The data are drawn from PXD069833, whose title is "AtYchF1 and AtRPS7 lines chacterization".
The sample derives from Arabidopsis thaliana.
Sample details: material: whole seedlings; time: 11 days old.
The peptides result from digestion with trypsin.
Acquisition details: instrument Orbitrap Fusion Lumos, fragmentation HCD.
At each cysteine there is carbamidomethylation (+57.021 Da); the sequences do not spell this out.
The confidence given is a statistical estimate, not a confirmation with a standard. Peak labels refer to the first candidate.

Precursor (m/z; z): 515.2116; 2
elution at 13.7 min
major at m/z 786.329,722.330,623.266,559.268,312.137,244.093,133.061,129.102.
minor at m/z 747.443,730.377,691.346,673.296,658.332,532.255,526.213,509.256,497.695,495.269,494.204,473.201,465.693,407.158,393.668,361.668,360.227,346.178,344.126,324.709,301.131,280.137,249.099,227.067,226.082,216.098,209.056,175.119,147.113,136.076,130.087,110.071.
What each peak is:
175.12: y1
526.21: y4
623.27: y5
312.14: y5++
786.33: y6
393.67: y6++
244.09: b2
407.16: b3
559.27: y5-CH4SO
280.14: y5-CH4SO++
722.33: y6-CH4SO
361.67: y6-CH4SO++
226.08: b2-H2O
227.07: b2-NH3
216.10: a2
136.08: imm. Y
Likeliest peptide: DQYPM[Oxidation]M[Oxidation]GR (prob. 0.98)
Modified residues: oxidation on M5 and oxidation on M6
Formula: C41H64N12O15S2
Share of listed intensity explained: 70%
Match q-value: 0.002
Observed mass: 1028.409 Da